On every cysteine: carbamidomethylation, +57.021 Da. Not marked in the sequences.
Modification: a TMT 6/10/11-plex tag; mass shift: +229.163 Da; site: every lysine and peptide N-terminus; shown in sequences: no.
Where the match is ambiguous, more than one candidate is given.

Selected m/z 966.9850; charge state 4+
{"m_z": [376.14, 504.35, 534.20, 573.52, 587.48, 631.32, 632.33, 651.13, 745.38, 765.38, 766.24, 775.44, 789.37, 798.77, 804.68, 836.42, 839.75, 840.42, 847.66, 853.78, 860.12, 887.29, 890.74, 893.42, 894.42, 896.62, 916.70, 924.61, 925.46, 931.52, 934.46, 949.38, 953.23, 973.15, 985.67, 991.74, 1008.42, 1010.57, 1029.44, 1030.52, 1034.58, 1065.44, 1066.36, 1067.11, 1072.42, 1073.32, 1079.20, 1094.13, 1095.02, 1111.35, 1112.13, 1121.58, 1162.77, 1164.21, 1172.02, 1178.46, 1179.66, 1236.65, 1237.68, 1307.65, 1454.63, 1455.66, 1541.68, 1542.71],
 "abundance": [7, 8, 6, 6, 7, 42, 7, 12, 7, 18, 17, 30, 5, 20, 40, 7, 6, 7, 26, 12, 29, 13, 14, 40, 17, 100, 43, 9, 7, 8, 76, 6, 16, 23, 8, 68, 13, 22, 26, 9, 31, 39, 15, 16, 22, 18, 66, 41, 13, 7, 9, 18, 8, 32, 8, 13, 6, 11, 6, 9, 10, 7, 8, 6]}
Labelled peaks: y1 +K 376.14; y2 +Q 504.35; y4 +NF 765.38; y5 +A 836.42; y6 +G 893.42; y7 +D 1008.42; y8 +G 1065.44; y9 +L 1178.46; y10 +E 1307.65; y11 +F 1454.63; y12 +S 1541.68; y13^2+ +H 839.75; y28^3+ 1079.20; b5 631.32; b10^2+ 587.48; b16^2+ 860.12; b17^2+ +L 916.70; b18^2+ +L 973.15; b19^2+ +L 1029.44; b20^2+ +E 1094.13; b21^2+ +H 1162.77; b22^3+ +S 804.68; b24^3+ +FE 896.62; b25^3+ +L 934.46; b26^3+ +G 953.23; b27^3+ +D 991.74; b28^3+ +G 1010.57; b30^3+ +AN 1072.42; b32^3+ +FQ 1164.21; b5 M+1 632.33; y6 M+1 894.42; y8 M+1 1066.36; y9 M+1 1179.66; y11 M+1 1455.66; y12 M+1 1542.71
Best hit: GTGADGREAEGCGTVALLLEHSFELGDGANFQK, probability 99%
Elemental formula: C160[13C]8H264N44[15N]2O56S; Calculated mass: 3863.9154 Da; Precursor mass error: -1.2 ppm; Source protein: ER membrane protein complex subunit 10 (Emc10, Q3TAS6); Organism: Mus musculus; Neutral mass: 3863.911 Da; Order not shown by the fragments: G1-D5, G6-E10, G11-A16

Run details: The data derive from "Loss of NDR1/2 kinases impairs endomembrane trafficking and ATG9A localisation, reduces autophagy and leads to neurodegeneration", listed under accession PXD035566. Taxon: Mus musculus. The study asks how loss of the kinases NDR1 and NDR2 in neurons affects brain proteostasis, endocytosis and autophagy. Hippocampi from five neuron-specific Ndr1/2 double knockout mice and five control littermates at postnatal day 20 were TMT 10-plex labelled and analysed for total proteome and phosphoproteome. Only two runs are deposited: one high-pH fraction of the total proteome acquired with two fragmentation methods. Sample details: strain: C57BL/6J background; material: hippocampus; time: postnatal day 20; extract: total proteome (phospho-enrichment flow-through), high-pH reversed-phase fraction; tmt mix: 5 control and 5 Ndr1/2 double knockout hippocampi; fraction: high-pH fraction 4. The proteins had been digested by trypsin. Fragmentation by CID; spectra measured on Orbitrap Eclipse. MS2 resolution: low (0.5 m/z tolerance).